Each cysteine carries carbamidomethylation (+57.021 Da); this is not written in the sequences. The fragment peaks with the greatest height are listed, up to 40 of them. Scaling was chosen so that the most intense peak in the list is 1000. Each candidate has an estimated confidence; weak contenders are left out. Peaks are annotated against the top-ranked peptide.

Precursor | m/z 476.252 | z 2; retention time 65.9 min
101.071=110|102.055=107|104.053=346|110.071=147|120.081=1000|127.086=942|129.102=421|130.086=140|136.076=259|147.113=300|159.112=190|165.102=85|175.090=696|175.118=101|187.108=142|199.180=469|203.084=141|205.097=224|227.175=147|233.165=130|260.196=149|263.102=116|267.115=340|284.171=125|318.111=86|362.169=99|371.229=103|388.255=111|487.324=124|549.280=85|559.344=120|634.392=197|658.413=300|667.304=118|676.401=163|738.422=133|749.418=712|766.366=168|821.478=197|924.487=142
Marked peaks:
ion	m/z
y1+	147.11
y2+	260.20
y3+	388.26
y4+	487.32
y5+	634.39
y6+	749.42
b2+	203.08
b3+	318.11
y1-H2O+	129.10
y1-NH3+	130.09
y3-NH3+	371.23
a2+	175.09
internal-DF	263.10
internal-DFV	362.17
imm. Q	101.07
imm. M	104.05
imm. F	120.08
Sequence: AMDFVQLK (confident, 99%)
Modified residues: none
Matched intensity: 50%
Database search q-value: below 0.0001
Precursor neutral mass: 950.489 Da
Residues the ladder does not order: A1-M2

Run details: Protein cleavage by trypsin. Recorded with HCD fragmentation (instrument: Orbitrap Exploris 480).